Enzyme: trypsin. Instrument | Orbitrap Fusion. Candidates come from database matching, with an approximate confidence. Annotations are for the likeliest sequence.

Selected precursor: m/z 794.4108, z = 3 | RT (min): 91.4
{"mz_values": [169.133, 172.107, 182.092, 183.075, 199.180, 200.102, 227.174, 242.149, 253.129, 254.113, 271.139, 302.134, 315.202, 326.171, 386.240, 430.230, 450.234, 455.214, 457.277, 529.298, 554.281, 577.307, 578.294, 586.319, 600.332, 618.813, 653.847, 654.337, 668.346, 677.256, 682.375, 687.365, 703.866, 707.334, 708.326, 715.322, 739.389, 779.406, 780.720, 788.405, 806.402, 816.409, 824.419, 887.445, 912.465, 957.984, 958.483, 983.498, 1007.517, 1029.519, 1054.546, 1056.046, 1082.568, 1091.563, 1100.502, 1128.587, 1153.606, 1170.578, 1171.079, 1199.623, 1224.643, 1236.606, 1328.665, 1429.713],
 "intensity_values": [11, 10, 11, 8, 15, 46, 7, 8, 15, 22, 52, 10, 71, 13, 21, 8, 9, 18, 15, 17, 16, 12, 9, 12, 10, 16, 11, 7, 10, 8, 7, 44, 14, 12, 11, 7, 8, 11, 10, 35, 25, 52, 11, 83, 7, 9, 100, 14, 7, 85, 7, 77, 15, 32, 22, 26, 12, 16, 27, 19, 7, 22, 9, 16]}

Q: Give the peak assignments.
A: {"a2": 172.107, "b2-H2O": 182.092, "b2-NH3": 183.075, "b2": 200.102, "AVA internal": 242.149, "b3-H2O": 253.129, "b3-NH3": 254.113, "b3": 271.139, "TEA internal": 302.134, "y3": 315.202, "PVE internal": 326.171, "y4": 386.240, "KTEA internal": 430.230, "b5-NH3": 450.234, "PVEE internal": 455.214, "y5": 457.277, "PVEEV internal": 554.281, "b6-H2O": 578.294, "y6": 586.319, "b12-NH3++": 618.813, "b13-NH3++": 668.346, "PVEEVK internal": 682.375, "y7": 687.365, "b14-NH3++": 703.866, "b7-H2O": 707.334, "y16++": 779.406, "precursor-H2O+++": 788.405, "b8-H2O": 806.402, "y8": 816.409, "b8": 824.419, "y9": 887.445, "y19++": 957.984, "y10": 958.483, "y20++": 1007.517, "y11": 1029.519, "y21++": 1056.046, "y22++": 1091.563, "y12": 1128.587, "y13": 1199.623, "b12-NH3": 1236.606, "y14": 1328.665, "y15": 1429.713}

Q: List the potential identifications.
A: QAAPVEEVKTEAVAAAETEAAPAK
Confidence: 99%

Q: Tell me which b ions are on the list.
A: b2, b3 and b8.